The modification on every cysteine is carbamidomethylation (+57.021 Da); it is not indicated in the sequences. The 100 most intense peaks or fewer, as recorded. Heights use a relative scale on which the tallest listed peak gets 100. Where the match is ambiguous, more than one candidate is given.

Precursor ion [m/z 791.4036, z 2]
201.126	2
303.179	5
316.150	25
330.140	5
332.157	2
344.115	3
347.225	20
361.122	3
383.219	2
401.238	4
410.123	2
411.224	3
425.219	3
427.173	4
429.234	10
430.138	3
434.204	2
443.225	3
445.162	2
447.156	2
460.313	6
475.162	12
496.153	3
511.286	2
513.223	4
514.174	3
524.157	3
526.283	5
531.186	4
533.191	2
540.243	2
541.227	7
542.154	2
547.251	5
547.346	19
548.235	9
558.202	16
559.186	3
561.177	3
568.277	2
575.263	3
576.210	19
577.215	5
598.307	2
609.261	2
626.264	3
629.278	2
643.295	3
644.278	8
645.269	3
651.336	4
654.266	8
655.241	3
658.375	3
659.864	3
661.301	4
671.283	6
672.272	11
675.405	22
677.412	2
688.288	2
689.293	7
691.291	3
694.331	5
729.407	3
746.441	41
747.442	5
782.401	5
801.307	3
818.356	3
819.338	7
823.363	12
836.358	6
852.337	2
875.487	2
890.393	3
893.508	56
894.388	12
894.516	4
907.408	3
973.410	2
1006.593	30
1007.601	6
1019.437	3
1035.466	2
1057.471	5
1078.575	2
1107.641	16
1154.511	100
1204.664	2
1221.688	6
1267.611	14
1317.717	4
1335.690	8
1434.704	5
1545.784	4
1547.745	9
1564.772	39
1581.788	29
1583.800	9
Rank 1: MDNNTLFAQSISLK
Probability correct: 0.99
Modified residues: none
Chemical formula: C68H112N18O23S
Theoretical neutral mass: 1580.7868 Da
Explained intensity: 49%
Backbone bonds with an ion: 9 of 13
Protein match: Phosphoenolpyruvate carboxykinase (ATP) (pckA, A5FK68)
Neutral mass: 1580.793 Da
Peak annotations: 347.225 -> y(3) +SLK, 460.313 -> y(4) +I, 547.346 -> y(5) +S, 675.405 -> y(6) +Q, 746.441 -> y(7) +A, 893.508 -> y(8) +F, 1006.593 -> y(9) +L, 1107.641 -> y(10) +T, 1221.688 -> y(11) +N, 361.122 -> b(3) +MDN, 475.162 -> b(4) +N, 576.210 -> b(5) +T, 689.293 -> b(6) +L, 836.358 -> b(7) +F, 907.408 -> b(8) +A, 1035.466 -> b(9) +Q, 658.375 -> y(6)-NH3, 729.407 -> y(7)-NH3, 1204.664 -> y(11)-NH3, 1317.717 -> y(12)-H2O, 558.202 -> b(5)-H2O, 559.186 -> b(5)-NH3, 671.283 -> b(6)-H2O, 672.272 -> b(6)-NH3, 818.356 -> b(7)-H2O, 819.338 -> b(7)-NH3, 661.301 -> a(6), 782.401 -> p-H2O++, 1581.788 -> p, 330.140 -> internal-NNT, 401.238 -> internal-SISL, 434.204 -> internal-FAQS, 443.225 -> internal-NNTL, 577.215 -> b(5) isotope, 747.442 -> y(7) isotope, 894.516 -> y(8) isotope, 1007.601 -> y(9) isotope
Probably co-isolated: SLDLPYAEFEDQR, 2+, precursor 791.88. Ions: 303.179 -> y(2), 316.150 -> b(3), 429.234 -> b(4), 547.251 -> y(4), 823.363 -> y(6), 1154.511 -> y(9)

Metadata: Sample organism: Flavobacterium johnsoniae. Protein digestion was performed with trypsin. Instrument: timsTOF Pro.